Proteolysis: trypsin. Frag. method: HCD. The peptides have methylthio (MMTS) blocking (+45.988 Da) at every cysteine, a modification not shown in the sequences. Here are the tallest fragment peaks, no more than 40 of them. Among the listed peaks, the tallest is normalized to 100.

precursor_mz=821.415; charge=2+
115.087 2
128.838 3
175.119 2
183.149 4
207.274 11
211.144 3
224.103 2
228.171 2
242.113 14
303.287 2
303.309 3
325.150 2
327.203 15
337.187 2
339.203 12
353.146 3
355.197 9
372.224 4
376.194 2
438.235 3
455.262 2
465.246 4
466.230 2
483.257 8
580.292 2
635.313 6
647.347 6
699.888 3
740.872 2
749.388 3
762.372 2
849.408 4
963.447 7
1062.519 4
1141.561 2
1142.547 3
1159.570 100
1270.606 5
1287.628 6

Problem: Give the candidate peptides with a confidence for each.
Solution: SGPLQPVNSDSALNSR [secure]

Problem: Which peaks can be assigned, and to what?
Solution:
1159.570,y11
327.203,a4
242.113,b3
339.203,internal PLQ
355.197,b4
483.257,b5
963.447,y9
1287.628,y12
635.313,y12-H2O++
647.347,y6
1270.606,y12-NH3
849.408,y8
465.246,b5-H2O
183.149,internal PL-CO
1062.519,y10
1142.547,y11-NH3
749.388,y14++
211.144,internal PL
740.872,y14-NH3++
466.230,b5-NH3
337.187,b4-H2O
580.292,y11++
376.194,y3
762.372,y7
1141.561,y11-H2O
455.262,a5
224.103,b3-H2O
175.119,y1